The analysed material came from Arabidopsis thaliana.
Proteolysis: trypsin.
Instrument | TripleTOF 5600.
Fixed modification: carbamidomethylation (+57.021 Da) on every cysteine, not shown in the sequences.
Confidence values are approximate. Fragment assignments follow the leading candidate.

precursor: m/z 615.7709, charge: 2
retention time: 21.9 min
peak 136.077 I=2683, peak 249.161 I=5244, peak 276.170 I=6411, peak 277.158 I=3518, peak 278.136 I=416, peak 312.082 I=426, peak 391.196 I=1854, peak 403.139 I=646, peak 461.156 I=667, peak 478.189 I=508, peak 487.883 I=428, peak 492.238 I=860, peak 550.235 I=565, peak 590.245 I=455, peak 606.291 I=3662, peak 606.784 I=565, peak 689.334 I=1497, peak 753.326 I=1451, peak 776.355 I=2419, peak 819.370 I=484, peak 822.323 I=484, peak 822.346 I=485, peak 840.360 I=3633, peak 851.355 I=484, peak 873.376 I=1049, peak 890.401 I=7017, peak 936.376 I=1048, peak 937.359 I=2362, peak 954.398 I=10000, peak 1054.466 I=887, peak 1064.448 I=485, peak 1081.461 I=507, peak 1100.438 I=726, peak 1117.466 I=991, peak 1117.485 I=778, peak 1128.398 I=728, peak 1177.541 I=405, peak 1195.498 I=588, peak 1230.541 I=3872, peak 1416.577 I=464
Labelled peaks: imm Y 136.08; a2 249.16; y2 276.17; b2 277.16; b3 391.20; y4 492.24; y9-H2O++ 550.24; y5 606.29; prec-H2O++ 606.78; y6 753.33; y7-CH4SO 776.36; b7-H2O 822.35; b7 840.36; y8-CH4SO 890.40; y8-H2O 936.38; b8-H2O 937.36; y8 954.40; y9-NH3 1100.44; y9 1117.47
Proposed peptides:
1. LYNSM[+15.9949]NTDTR, 0.99
Mods: oxidation on M5; Chemical formula: C49H79N15O20S; Calculated mass: 1229.5347 Da; Explained intensity: 77%; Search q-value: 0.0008; Measured neutral mass: 1229.527 Da